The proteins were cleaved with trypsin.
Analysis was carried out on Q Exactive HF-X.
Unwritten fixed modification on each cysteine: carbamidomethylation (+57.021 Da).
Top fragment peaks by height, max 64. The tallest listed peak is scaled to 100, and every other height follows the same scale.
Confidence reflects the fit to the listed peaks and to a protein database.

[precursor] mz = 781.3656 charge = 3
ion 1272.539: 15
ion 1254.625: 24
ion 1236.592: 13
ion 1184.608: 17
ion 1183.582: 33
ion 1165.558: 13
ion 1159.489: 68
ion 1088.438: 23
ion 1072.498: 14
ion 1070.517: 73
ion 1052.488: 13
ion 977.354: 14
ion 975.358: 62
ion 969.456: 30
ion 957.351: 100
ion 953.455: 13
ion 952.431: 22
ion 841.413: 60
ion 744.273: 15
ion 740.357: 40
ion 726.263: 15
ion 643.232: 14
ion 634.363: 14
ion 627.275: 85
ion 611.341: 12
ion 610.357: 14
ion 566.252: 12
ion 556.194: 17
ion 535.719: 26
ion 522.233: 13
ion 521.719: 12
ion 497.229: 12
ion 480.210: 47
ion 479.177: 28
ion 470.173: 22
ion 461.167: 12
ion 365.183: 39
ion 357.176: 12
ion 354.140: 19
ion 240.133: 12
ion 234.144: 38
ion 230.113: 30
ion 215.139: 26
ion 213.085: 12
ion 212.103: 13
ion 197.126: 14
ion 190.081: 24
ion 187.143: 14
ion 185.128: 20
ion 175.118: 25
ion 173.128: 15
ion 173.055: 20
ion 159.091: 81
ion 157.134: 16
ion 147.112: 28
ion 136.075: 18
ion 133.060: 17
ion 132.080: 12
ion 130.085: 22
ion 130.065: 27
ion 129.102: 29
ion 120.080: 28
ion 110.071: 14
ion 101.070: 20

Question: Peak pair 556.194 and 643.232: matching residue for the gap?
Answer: The spacing of 87.038 matches serine (S), whose residue mass is 87.032.

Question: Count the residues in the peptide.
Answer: Number of residues: 22.

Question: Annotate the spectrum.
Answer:
* 147.112 = y1
* 234.144 = y2
* 365.183 = y3
* 480.210 = y4
* 627.275 = y5
* 740.357 = y6
* 841.413 = y7
* 969.456 = y8
* 1070.517 = y9
* 1183.582 = y10
* 1254.625 = y11
* 354.140 = b3
* 556.194 = b5
* 643.232 = b6
* 744.273 = b7
* 975.358 = b10
* 1088.438 = b11
* 1159.489 = b12
* 1272.539 = b13
* 129.102 = y1-H2O
* 130.085 = y1-NH3
* 952.431 = y8-NH3
* 1052.488 = y9-H2O
* 726.263 = b7-H2O
* 957.351 = b10-H2O
* 479.177 = b10-H2O++
* 535.719 = b11-H2O++
* 157.134 = internal LA-CO
* 185.128 = internal LA
* 187.143 = internal LT-CO
* 197.126 = internal LT-H2O
* 212.103 = internal TQ-H2O
* 215.139 = internal LT
* 230.113 = internal TQ
* 101.070 = immonium Q
* 110.071 = immonium H
* 120.080 = immonium F

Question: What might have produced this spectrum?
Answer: DTHSDSTSGSLALTQTIFDMSK, 0.99

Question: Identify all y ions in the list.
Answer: y1, y2, y3, y4, y5, y6, y7, y8, y9, y10 and y11.

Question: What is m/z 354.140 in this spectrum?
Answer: m/z 354.140 is due to b3, that is, the first 3 residues (DTH), charge 1+.